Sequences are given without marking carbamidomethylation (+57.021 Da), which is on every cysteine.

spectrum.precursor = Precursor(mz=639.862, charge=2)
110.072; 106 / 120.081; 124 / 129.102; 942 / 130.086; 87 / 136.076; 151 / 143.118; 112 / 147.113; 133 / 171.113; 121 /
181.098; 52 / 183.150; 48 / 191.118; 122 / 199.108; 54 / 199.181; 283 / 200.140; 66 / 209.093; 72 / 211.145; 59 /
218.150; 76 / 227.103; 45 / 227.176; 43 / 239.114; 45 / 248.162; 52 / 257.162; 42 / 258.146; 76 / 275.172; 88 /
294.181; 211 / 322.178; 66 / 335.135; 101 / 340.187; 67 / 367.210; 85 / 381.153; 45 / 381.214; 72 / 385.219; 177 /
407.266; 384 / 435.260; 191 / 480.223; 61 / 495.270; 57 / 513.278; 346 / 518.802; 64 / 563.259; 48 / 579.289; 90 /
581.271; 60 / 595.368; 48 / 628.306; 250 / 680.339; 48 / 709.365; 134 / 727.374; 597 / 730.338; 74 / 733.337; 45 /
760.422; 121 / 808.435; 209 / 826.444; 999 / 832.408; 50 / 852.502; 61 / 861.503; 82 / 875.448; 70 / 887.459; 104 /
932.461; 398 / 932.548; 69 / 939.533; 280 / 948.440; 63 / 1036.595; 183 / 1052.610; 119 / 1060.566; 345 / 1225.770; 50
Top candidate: EPLIVVDGAHTK
Confidence in the match: 90%
Also possible: none in contention
Mods: none
Chemical formula: C57H95N15O18
Calculated monoisotopic mass: 1277.6980 Da
Share of listed intensity explained: 59%
Cleavages seen: 9 of 11
Peaks accounted for:
y1 147.11
y2 248.16
y3 385.22
y5 513.28
y6 628.31
y7 727.37
y8 826.44
y9 939.53
y10 1052.61
b2 227.10
b3 340.19
y1-H2O 129.10
y1-NH3 130.09
y3-H2O 367.21
y5-H2O 495.27
y7-H2O 709.37
y8-H2O 808.44
b2-H2O 209.09
b3-H2O 322.18
b4-H2O 435.26
a2 199.11
internal PL-CO 183.15
internal LI-CO 199.18
internal PL 211.15
internal LI 227.18
internal HT 239.11
internal DGAH 381.15
imm(H) 110.07

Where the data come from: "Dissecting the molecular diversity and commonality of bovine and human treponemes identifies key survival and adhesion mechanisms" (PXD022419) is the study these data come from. Experimental condition: organism: Treponema phagedenis; material: cell pellet. The digestion used trypsin. Acquired on Q Exactive.